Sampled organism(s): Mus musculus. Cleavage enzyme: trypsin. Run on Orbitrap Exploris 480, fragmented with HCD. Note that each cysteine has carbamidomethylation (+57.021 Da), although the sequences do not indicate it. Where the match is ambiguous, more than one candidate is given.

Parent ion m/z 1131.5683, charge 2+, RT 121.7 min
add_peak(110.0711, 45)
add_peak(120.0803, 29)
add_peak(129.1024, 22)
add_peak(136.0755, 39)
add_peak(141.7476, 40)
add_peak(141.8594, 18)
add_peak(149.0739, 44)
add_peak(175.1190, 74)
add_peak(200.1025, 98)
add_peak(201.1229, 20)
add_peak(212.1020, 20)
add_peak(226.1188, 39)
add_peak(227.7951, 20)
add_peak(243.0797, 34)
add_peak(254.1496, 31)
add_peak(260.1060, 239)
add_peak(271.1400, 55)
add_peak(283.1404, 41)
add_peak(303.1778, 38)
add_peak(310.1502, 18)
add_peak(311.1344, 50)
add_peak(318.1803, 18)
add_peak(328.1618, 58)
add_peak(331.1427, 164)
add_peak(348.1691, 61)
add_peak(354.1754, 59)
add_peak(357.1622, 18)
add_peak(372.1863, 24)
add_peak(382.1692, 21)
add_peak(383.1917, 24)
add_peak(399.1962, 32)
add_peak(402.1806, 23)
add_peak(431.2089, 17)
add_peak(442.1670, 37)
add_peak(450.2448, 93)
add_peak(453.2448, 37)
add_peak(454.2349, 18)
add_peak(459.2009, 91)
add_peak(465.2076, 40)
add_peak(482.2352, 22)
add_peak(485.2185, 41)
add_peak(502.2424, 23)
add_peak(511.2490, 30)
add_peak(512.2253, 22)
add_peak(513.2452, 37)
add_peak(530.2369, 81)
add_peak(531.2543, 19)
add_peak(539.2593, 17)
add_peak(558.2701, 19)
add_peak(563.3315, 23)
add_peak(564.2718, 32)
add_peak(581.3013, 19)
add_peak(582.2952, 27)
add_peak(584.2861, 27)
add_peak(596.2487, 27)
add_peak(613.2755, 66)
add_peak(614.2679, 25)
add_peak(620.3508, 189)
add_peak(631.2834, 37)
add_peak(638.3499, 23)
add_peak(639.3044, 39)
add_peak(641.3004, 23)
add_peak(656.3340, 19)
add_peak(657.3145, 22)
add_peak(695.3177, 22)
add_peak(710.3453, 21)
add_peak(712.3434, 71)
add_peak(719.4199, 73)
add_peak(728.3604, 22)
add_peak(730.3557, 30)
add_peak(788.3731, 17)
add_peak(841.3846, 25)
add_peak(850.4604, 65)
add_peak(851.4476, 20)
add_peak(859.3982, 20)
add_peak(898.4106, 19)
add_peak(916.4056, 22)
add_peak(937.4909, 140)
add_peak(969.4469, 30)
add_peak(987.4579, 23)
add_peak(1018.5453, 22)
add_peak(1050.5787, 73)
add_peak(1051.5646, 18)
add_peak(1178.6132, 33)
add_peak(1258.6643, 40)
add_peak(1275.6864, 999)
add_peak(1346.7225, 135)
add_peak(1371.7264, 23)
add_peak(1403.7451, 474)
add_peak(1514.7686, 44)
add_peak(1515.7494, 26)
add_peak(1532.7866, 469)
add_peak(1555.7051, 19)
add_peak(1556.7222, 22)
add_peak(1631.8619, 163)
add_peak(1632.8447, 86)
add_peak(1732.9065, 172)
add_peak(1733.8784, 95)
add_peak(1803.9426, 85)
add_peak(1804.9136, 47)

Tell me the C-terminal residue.
R, that is, arginine.

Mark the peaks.
175.12 -> y1 +R, 303.18 -> y2 +Q, 450.24 -> y3 +F, 563.33 -> y4 +L, 620.35 -> y5 +G, 719.42 -> y6 +V, 850.46 -> y7 +M, 937.49 -> y8 +S, 1050.58 -> y9 +L, 1275.69 -> y11 +PQ, 638.35 -> y11²⁺, 1346.72 -> y12 +A, 1403.75 -> y13 +G, 1532.79 -> y14 +E, 1631.86 -> y15 +V, 1732.91 -> y16 +T, 1803.94 -> y17 +A, 260.11 -> b2 +MQ, 331.14 -> b3 +A, 459.20 -> b4 +Q, 530.24 -> b5 +A, 631.28 -> b6 +T, 730.36 -> b7 +V, 859.40 -> b8 +E, 987.46 -> b10 +GA, 581.30 -> y10-NH3²⁺, 1258.66 -> y11-NH3, 1514.77 -> y14-H2O, 1515.75 -> y14-NH3, 243.08 -> b2-NH3, 512.23 -> b5-H2O, 613.28 -> b6-H2O, 712.34 -> b7-H2O, 841.38 -> b8-H2O, 898.41 -> b9-H2O, 969.45 -> b10-H2O, 431.21 -> a4, 502.24 -> a5, 200.10 -> QA internal, 201.12 -> TV internal, 226.12 -> PQ internal, 271.14 -> AQA internal, 318.18 -> GLF internal, 328.16 -> QAQ internal, 354.18 -> GAPQ internal, 372.19 -> AQAT internal, 399.20 -> QAQA internal, 120.08 -> immonium F

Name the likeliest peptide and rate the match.
1. MQAQATVEGAPQLSMVGLFQR 99%

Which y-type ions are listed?
y1, y2, y3, y4, y5, y6, y7, y8, y9, y11, y12, y13, y14, y15, y16 and y17.

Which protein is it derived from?
Mitochondrial adenyl nucleotide antiporter SLC25A24 (Slc25a24, Q8BMD8), residues 411 to 431.

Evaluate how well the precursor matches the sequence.
-3.4 ppm, based on a calculated m/z of 1131.5721.